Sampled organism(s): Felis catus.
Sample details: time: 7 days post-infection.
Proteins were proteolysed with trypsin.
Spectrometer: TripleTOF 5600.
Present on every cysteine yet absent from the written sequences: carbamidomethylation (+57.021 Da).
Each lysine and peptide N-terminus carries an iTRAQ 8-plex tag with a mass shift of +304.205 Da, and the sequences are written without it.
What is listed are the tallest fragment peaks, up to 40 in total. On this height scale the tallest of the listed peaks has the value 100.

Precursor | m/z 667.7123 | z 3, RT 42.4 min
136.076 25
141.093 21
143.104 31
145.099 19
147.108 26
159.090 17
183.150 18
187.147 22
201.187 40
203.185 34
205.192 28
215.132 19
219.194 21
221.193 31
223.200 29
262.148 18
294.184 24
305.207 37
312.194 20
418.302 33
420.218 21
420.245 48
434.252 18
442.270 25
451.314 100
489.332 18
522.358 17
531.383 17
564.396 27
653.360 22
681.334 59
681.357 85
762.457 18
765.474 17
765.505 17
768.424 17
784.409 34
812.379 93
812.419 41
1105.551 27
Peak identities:
451.31  y1
564.40  y2
765.47  y4
420.25  b1
681.36  b3
812.38  b4
1105.55  b7-H2O
653.36  a3
Call: DFNMPLTISNLK - firm, 99%
Elemental formula: C76[13C]14H149N21[15N]2O25S; Precursor error: -3.8 ppm; Backbone bonds with an ion: 6 of 11; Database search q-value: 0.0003; Protein: PDZ and LIM domain 5 (PDLIM5, A0ABI7XWW3); Residues: 23-34; Protein's organism: Felis catus; Order not shown by the fragments: F2-N3, P5-I8, S9-N10